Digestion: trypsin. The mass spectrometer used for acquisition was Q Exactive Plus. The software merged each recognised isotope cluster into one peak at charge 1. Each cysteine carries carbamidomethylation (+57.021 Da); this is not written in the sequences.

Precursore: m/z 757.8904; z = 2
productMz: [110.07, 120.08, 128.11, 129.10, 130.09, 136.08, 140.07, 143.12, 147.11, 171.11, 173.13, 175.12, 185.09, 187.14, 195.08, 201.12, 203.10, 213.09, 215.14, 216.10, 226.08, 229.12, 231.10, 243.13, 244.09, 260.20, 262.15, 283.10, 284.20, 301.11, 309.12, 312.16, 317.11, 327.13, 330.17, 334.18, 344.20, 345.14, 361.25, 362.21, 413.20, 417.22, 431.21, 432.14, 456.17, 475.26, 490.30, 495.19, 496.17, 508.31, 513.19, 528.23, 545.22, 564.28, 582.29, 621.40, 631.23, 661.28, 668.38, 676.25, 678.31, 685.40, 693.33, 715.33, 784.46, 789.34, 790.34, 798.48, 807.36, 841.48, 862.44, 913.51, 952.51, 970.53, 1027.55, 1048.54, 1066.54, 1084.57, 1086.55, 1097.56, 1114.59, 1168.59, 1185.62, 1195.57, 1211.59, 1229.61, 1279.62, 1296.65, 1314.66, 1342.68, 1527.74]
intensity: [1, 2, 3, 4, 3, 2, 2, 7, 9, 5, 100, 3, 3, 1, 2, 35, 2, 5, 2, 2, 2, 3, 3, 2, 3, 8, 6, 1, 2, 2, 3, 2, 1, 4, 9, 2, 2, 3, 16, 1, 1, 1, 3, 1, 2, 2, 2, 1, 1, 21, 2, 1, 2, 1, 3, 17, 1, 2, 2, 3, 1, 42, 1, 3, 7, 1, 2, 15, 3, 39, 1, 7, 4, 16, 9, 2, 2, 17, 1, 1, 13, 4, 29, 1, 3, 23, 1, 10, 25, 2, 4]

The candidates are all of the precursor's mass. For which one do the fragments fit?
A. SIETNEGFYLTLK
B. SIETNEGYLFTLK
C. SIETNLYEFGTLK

The answer is B. Count of matched b and y ions: 12 for A, 14 for B and 10 for C.

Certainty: near certain
Peak assignments: 173.13 [a2]; 841.48 [y7]; 201.12 [b2]; 1185.62 [y10]; 1314.66 [y11]; 508.31 [y4]; 1084.57 [y9]; 621.40 [y5]; 361.25 [y3]; 970.53 [y8]; 1296.65 [y11-H2O]; 147.11 [y1]; 330.17 [b3]; 260.20 [y2]; 784.46 [y6]; 213.09 [internal ET-H2O]; 129.10 [y1-H2O]; 952.51 [y8-H2O]; 327.13 [internal ETN-H2O]; 1168.59 [y10-NH3]; 130.09 [y1-NH3]; 244.09 [internal NE]; 231.10 [internal ET]; 431.21 [b4]; 345.14 [internal ETN]; 216.10 [internal TN]; 136.08 [Y immonium]; 334.18 [internal GYL]; 344.20 [internal LFT-H2O]; 490.30 [y4-H2O]; 120.08 [F immonium]; 301.11 [internal NEG]; 215.14 [internal TL]; 243.13 [internal IE]; 312.16 [b3-H2O]; 226.08 [internal NE-H2O]; 203.10 [internal ET-CO]; 528.23 [b5-NH3]; 283.10 [internal NEG-H2O]; 187.14 [internal TL-CO]; 413.20 [b4-H2O]; 362.21 [internal LFT]